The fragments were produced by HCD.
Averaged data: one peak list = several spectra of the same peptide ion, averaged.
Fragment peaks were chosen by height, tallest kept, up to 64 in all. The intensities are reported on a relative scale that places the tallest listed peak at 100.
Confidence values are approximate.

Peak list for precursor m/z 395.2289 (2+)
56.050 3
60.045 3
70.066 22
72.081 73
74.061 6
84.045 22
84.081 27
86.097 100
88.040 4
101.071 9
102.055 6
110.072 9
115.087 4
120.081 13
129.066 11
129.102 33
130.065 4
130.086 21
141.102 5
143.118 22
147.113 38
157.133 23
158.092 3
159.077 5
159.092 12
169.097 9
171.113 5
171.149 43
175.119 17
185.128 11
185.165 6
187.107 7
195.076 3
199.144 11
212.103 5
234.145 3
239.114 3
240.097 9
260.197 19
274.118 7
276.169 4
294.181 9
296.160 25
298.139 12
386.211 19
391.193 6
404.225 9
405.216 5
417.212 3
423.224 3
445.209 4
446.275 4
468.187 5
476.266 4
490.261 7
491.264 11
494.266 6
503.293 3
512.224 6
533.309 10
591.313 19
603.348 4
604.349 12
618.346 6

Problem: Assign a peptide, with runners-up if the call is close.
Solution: VVPAEFK
Probability: 0.99

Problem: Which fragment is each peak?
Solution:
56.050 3 unassigned
60.045 3 unassigned
70.066 22 imm(P)
72.081 73 imm(V)
74.061 6 unassigned
84.045 22 imm(E-H2O)
84.081 27 imm(K-NH3)
86.097 100 unassigned
88.040 4 unassigned
101.071 9 unassigned
102.055 6 imm(E)
110.072 9 unassigned
115.087 4 unassigned
120.081 13 imm(F)
129.066 11 unassigned
129.102 33 y1-H2O
130.065 4 unassigned
130.086 21 y1-NH3
141.102 5 unassigned
143.118 22 unassigned
147.113 38 y1
157.133 23 unassigned
158.092 3 unassigned
159.077 5 unassigned
159.092 12 unassigned
169.097 9 unassigned
171.113 5 unassigned
171.149 43 a2
175.119 17 unassigned
185.128 11 unassigned
185.165 6 unassigned
187.107 7 unassigned
195.076 3 unassigned
199.144 11 b2
212.103 5 unassigned
234.145 3 unassigned
239.114 3 unassigned
240.097 9 unassigned
260.197 19 unassigned
274.118 7 unassigned
276.169 4 y2-H2O
294.181 9 y2
296.160 25 y5++
298.139 12 internal PAE
386.211 19 unassigned
391.193 6 unassigned
404.225 9 unassigned
405.216 5 y3-H2O
417.212 3 unassigned
423.224 3 y3
445.209 4 internal PAEF
446.275 4 unassigned
468.187 5 unassigned
476.266 4 unassigned
490.261 7 unassigned
491.264 11 unassigned
494.266 6 y4
503.293 3 unassigned
512.224 6 unassigned
533.309 10 unassigned
591.313 19 y5
603.348 4 unassigned
604.349 12 unassigned
618.346 6 unassigned

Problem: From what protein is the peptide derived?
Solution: Endonuclease III (nth, P0AB83), residues 166 to 172.